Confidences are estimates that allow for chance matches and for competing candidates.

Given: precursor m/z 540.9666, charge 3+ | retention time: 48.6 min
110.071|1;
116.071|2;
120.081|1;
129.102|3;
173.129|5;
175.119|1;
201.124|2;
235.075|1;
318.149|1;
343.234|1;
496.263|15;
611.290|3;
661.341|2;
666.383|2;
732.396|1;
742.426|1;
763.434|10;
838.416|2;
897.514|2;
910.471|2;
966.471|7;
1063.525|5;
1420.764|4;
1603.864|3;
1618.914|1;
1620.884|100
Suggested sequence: SIVKNLQNLDPSHR [99%]
Mass error: +2.2 ppm
Cleavages seen: 7 of 13
From protein: Cholecystokinin (CCK, P06307)
Order not shown by the fragments: S1-I2, V3-L6, P11-H13
Peak assignments:
| m/z | ion |
|---|---|
| 110.071 | immonium H |
| 173.129 | a2 |
| 175.119 | y1 |
| 201.124 | b2 |
| 496.263 | y4 |
| 611.290 | y5 |
| 838.416 | y7 |
| 897.514 | b8 |
| 966.471 | y8 |
| 1420.764 | y12 |
| 1620.884 | prec |

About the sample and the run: Sample species: Homo sapiens. Sample details: run type: fraction series; strain: SK-N-MC expressing HLA-A*02:01; material: cells; health: Ewing sarcoma; treatment: untreated; extract: HLA class I peptides (bb7.2 immunoprecipitation); fraction: 10. A protease was not used on the sample before the peptides were measured. MS/MS acquired on Orbitrap Fusion.